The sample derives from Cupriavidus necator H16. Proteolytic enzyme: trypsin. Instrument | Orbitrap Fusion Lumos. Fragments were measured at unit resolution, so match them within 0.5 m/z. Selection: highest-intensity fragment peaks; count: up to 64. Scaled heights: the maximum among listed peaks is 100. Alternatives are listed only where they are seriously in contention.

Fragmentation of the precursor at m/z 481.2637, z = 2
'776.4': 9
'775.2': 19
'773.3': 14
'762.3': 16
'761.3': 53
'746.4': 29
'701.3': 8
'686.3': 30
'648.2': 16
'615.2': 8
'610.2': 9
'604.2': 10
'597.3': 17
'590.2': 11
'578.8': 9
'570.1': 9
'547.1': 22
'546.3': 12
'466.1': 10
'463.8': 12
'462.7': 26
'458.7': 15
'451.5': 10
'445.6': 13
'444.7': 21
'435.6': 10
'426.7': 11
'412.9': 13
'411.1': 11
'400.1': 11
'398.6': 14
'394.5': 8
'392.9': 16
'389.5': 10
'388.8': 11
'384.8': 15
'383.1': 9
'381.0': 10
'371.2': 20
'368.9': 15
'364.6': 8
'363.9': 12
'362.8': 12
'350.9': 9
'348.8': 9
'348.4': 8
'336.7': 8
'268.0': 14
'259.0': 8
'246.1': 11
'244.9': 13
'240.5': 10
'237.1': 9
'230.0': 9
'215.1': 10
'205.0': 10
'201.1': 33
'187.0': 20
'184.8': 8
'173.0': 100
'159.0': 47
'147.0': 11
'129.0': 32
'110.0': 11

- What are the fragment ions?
  129.0  y1-H2O+
147.0  y1+
173.0  a2+
201.1  b2+
547.1  y5+
648.2  y6+
761.3  y7+
762.3  y7+ isotope

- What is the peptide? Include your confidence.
  TVLTADDVK
Certainty: 98%

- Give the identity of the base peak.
  m/z 173.0 is due to a2+, that is, the first 2 residues (TV), charge 1+, minus CO.